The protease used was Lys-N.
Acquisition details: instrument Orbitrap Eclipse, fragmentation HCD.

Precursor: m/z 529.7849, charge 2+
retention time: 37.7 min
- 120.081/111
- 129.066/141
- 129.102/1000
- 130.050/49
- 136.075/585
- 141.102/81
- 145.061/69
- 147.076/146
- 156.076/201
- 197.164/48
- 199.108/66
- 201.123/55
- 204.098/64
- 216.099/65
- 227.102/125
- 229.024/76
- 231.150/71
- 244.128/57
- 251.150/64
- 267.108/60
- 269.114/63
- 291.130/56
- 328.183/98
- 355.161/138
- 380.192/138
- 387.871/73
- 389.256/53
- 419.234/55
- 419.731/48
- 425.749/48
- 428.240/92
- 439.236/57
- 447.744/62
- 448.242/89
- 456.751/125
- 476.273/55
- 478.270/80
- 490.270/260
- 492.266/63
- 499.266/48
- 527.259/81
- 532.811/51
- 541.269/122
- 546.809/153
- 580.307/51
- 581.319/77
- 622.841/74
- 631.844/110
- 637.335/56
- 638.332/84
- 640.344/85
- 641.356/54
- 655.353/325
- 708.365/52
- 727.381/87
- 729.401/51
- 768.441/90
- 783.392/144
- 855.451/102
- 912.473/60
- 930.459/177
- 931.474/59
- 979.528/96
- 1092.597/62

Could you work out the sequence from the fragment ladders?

Converting the precursor at m/z 529.7849 (2+) to neutral mass gives 1057.555 Da.

y ladder, read from the C-terminal end, beginning with water plus a proton (19.018):
y 147.076: +128.058 = a gap (could be Q, or A + G, in either order)
y 204.098: +57.022 = G
y 291.130: +87.032 = S
y 541.269: +250.139 = a gap (could be H + L/I, in either order)
y 783.392: +242.123 = a gap (could be E + L/I, or K + N, in either order)
y 930.459: +147.067 = F
From the last y ion up to MH+: 128.10 = K

Starting from a proton (1.007), the b series reads from the N-terminus:
b 389.256: +388.249 = a gap (residues unknown)
b 655.353: +266.097 = a gap (could be E + H, in either order)
b 768.441: +113.088 = L/I

From b 389.256, y 783.392 and the neutral mass: 113.08 = L/I
From b 389.256, y 541.269 and the neutral mass: 129.04 = E
From b 655.353, y 541.269 and the neutral mass: 137.05 = H

Result: KFLEHLSG{128.058}, incomplete where a mass is shown. Mass does not tell L from I, so L stands for either.

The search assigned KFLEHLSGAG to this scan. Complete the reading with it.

Gap 128.058 -> AG (128.059)
The whole peptide comes to 1057.556 Da, against 1057.555 measured.

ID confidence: high, 99%
Peak labels: y2 = 147.076, y3 = 204.098, y4 = 291.130, y6 = 541.269, y8 = 783.392, y9 = 930.459, b3 = 389.256, b5 = 655.353, b5(2+) = 328.183, b6 = 768.441, b7(2+) = 428.240, b8(2+) = 456.751, b9(2+) = 492.266, y2-18 = 129.066, y9-18 = 912.473, b5-18 = 637.335, b5-17 = 638.332, b7-18(2+) = 419.234, b7-17(2+) = 419.731, b8-18(2+) = 447.744, b8-17(2+) = 448.242, int. SGA = 216.099, int. LEH = 380.192, int. FLEH = 527.259, immonium F = 120.081